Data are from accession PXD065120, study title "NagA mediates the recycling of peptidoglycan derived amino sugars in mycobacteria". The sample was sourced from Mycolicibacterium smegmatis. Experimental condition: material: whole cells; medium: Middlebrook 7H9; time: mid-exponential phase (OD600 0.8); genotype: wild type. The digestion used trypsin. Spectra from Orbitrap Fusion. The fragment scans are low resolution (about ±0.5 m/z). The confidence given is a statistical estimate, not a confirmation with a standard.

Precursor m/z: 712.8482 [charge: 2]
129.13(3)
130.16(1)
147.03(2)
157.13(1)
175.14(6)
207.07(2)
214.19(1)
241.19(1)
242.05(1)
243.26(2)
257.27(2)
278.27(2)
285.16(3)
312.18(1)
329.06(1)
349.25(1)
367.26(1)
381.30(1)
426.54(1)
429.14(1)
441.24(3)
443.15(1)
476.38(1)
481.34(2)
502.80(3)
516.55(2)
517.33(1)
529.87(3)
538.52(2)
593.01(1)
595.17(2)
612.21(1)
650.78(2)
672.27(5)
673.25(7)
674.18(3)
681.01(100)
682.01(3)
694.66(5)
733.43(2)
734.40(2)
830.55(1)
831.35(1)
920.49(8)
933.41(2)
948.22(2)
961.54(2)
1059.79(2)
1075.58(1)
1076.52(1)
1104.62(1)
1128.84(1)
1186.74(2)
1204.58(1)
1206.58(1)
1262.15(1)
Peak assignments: 175.14 -> y1 | 285.16 -> b2 | 441.24 -> b3 | 257.27 -> a2 | 933.41 -> a7
Rank 1: HFRPEFFAAM(+15.99)R, 0.90
Molecular formula: C66H93N19O15S | Monoisotopic mass: 1423.6819 Da | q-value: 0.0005 | Protein match: L-lysine-epsilon aminotransferase (lat, I7FH82) | Position in protein: 254-264 | Taxon: Mycolicibacterium smegmatis | Observed mass: 1423.682 Da | Residues whose order the peaks leave open: H1-F2, P4-M10